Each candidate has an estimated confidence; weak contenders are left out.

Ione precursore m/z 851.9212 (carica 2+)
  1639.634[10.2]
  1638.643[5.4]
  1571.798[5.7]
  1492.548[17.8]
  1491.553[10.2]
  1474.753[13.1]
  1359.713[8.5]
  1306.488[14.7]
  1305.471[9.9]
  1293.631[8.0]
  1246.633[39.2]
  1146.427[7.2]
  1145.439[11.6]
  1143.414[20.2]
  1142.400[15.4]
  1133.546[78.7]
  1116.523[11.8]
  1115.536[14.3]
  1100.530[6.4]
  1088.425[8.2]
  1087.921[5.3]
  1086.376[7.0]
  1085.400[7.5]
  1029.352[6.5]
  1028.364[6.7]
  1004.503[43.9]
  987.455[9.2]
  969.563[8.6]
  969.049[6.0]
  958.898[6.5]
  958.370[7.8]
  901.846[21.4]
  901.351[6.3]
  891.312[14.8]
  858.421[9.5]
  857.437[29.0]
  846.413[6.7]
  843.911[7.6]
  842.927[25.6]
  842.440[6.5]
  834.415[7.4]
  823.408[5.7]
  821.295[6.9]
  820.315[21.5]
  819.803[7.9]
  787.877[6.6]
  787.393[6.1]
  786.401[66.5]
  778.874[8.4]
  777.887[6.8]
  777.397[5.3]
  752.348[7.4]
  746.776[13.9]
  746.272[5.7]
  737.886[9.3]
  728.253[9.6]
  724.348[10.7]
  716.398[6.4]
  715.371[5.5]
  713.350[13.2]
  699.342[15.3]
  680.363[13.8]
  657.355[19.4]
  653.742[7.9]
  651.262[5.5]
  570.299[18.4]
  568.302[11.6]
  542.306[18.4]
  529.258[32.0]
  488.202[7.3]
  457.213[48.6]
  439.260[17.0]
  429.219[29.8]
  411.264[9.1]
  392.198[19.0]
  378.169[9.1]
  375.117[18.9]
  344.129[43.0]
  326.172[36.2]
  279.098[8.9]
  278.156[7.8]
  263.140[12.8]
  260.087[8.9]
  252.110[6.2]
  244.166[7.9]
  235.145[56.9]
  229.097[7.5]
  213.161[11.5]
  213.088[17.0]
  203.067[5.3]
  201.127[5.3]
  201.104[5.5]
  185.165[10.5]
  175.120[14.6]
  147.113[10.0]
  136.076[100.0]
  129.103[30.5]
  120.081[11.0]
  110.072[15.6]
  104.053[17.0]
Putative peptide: MPDLIEFAEKHNMK
Assignment confidence: confident
Modified residues: none | Error: +3.5 ppm | Cleavages seen: 13 of 13 | Source protein: Riboflavin biosynthesis protein RibBA (ribAB, Q72CT4) | Organism: Nitratidesulfovibrio vulgaris | Precursor neutral mass: 1701.828 Da | Residues the ladder does not order: none
Labelled peaks: [(147.113, "y1 +K"), (278.156, "y2 +M"), (392.198, "y3 +N"), (529.258, "y4 +H"), (657.355, "y5 +K"), (786.401, "y6 +E"), (857.437, "y7 +A"), (429.219, "y7++"), (1004.503, "y8 +F"), (1133.546, "y9 +E"), (1246.633, "y10 +I"), (1359.713, "y11 +L"), (680.363, "y11++"), (1474.753, "y12 +D"), (1571.798, "y13 +P"), (344.129, "b3 +MPD"), (457.213, "b4 +L"), (570.299, "b5 +I"), (699.342, "b6 +E"), (846.413, "b7 +F"), (713.350, "b12++"), (778.874, "b13++ +M"), (129.103, "y1-H2O"), (1115.536, "y9-H2O"), (1116.523, "y9-NH3"), (777.397, "y13-H2O++"), (777.887, "y13-NH3++"), (1293.631, "b11-H2O"), (201.104, "a2"), (542.306, "a5"), (842.927, "precursor-H2O++"), (213.088, "int(PD)"), (252.110, "int(HN)"), (326.172, "int(PDL)"), (439.260, "int(PDLI)"), (568.302, "int(PDLIE)"), (715.371, "int(PDLIEF)"), (104.053, "imm M"), (110.072, "imm H"), (120.081, "imm F")]

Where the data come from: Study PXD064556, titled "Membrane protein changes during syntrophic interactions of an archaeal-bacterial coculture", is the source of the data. Organisms in this study: Nitratidesulfovibrio vulgaris str. Hildenborough and Methanococcus maripaludis S2. Experimental condition: material: whole cells; medium: CCMA medium, anaerobic, 37 °C; time: stationary phase. Digest: trypsin. Acquisition details: instrument Orbitrap Exploris 480, fragmentation HCD.